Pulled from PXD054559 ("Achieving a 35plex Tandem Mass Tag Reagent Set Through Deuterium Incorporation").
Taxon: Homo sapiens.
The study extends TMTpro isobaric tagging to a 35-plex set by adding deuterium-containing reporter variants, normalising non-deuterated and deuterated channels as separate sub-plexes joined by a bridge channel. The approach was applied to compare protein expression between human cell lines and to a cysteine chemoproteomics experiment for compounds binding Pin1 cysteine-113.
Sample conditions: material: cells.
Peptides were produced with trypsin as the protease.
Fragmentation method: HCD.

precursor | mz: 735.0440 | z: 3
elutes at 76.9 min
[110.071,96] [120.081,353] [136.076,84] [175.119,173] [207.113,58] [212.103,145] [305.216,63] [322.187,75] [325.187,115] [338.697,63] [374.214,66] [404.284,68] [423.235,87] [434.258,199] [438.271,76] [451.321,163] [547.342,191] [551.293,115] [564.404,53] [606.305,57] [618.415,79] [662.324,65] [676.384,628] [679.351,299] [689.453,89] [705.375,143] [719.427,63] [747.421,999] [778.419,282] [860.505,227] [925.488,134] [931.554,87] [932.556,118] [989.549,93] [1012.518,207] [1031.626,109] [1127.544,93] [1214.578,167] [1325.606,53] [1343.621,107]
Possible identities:
* [+304.2071]-EIEAIESDSFVQQTFR - near certain
Molecular formula: C91[13C]7H152N22[15N]2O33; Matched intensity: 74%; Bonds covered: 15 of 15; Taxon: Homo sapiens
Peak annotations:
[110.071,96] [?] [120.081,353] [immonium F] [136.076,84] [?] [175.119,173] [y1] [207.113,58] [?] [212.103,145] [?] [305.216,63] [cleaved tag] [322.187,75] [y2] [325.187,115] [?] [338.697,63] [?] [374.214,66] [?] [404.284,68] [?] [423.235,87] [y3] [434.258,199] [b1] [438.271,76] [?] [451.321,163] [?] [547.342,191] [b2] [551.293,115] [y4] [564.404,53] [?] [606.305,57] [?] [618.415,79] [?] [662.324,65] [y5-NH3] [676.384,628] [b3] [679.351,299] [y5] [689.453,89] [?] [705.375,143] [?] [719.427,63] [a4] [747.421,999] [b4] [778.419,282] [y6] [860.505,227] [b5] [925.488,134] [y7] [931.554,87] [?] [932.556,118] [?] [989.549,93] [b6] [1012.518,207] [y8] [1031.626,109] [?] [1127.544,93] [y9] [1214.578,167] [y10] [1325.606,53] [y11-H2O] [1343.621,107] [y11]